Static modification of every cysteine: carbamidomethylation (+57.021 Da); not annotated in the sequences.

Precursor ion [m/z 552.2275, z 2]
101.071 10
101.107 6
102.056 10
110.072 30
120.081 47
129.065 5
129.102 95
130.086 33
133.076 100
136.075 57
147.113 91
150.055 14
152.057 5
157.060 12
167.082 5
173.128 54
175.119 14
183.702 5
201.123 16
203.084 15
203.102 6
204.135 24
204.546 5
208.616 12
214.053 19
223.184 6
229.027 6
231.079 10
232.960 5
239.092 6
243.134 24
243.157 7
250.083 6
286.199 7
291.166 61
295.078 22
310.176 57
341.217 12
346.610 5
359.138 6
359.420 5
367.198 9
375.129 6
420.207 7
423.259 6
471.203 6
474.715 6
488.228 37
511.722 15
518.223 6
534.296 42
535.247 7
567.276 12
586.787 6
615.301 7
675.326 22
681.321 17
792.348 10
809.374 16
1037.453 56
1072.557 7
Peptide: M[Oxidation]M[Oxidation]QNFESGK, probability 0.99
PTMs: oxidation on M1 and oxidation on M2
Elemental formula: C44H70N12O17S2
Precursor mass error: -1.7 ppm
Species: Danio rerio
Peak assignments: 147.113 = y1 | 204.135 = y2 | 291.166 = y3 | 420.207 = y4 | 567.276 = y5 | 681.321 = y6 | 809.374 = y7 | 295.078 = b2 | 129.102 = y1-H2O | 130.086 = y1-NH3 | 792.348 = y7-NH3 | 231.079 = b2-CH4SO | 359.138 = b3-CH4SO | 101.071 = Imm-Q | 101.107 = Imm-K | 102.056 = Imm-E | 120.081 = Imm-F

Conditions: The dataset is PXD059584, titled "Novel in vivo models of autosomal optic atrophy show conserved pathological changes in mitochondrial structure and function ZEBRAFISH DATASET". The biological material was derived from Danio rerio. Sample details: material: larval heads. The proteins had been digested by trypsin. Note that the instrument was Q Exactive. These are deconvoluted peaks, so an ion of higher charge, the precursor included, can appear at its 1+ m/z.